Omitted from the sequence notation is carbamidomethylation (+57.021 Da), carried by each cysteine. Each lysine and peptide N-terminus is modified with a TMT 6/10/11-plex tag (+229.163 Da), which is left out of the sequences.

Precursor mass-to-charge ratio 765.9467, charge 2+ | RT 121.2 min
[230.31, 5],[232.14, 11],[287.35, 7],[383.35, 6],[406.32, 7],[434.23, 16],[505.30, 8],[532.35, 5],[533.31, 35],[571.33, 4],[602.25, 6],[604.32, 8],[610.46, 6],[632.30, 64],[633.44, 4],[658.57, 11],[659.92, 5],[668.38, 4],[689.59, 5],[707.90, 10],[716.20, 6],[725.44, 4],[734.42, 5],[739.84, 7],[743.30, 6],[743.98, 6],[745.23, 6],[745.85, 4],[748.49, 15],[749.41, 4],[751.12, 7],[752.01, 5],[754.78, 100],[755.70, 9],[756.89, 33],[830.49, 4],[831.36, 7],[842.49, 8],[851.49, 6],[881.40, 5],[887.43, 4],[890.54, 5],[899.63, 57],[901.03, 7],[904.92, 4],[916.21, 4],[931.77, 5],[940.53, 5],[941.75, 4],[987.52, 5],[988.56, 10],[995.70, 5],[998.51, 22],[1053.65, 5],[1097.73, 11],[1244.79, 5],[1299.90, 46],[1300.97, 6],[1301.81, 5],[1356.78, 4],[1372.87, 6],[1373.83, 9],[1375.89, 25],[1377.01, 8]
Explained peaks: y(2) at 232.14, y(8) at 899.63, y(9) at 998.51, y(10) at 1097.73, y(11) at 1244.79, b(1) at 287.35, b(2) at 434.23, b(3) at 533.31, b(4) at 632.30, b(6) at 842.49, b(10) at 1299.90, b(11) at 1356.78, y(8)-H2O at 881.40, b(8)-H2O at 1053.65, a(2) at 406.32, a(3) at 505.30, a(4) at 604.32, precursor-H2O++ at 756.89, b(4) M+1 at 633.44, b(10) M+1 at 1300.97
Sequence: GFVVPIQTLDGR
Reliability: very high, 99%
Mods: only the fixed ones | Monoisotopic mass: 1529.8769 Da | Mass error: +1.3 ppm | Matched intensity: 48% | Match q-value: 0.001 | Protein match: DnaJ subfamily A member 2 (PAPYR_431, A0ABQ8UVP4) | Location: 290-301 | Species: Paratrimastix pyriformis | Order not fixed by the main ion series: P5-I6, Q7-D10

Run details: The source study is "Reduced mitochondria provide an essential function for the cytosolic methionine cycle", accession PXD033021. The sample under study is from Paratrimastix pyriformis. Proteolysis: trypsin. Tandem mass spectra were obtained on Orbitrap Fusion by means of CID fragmentation. Expect fragment mass errors of up to 0.5 m/z.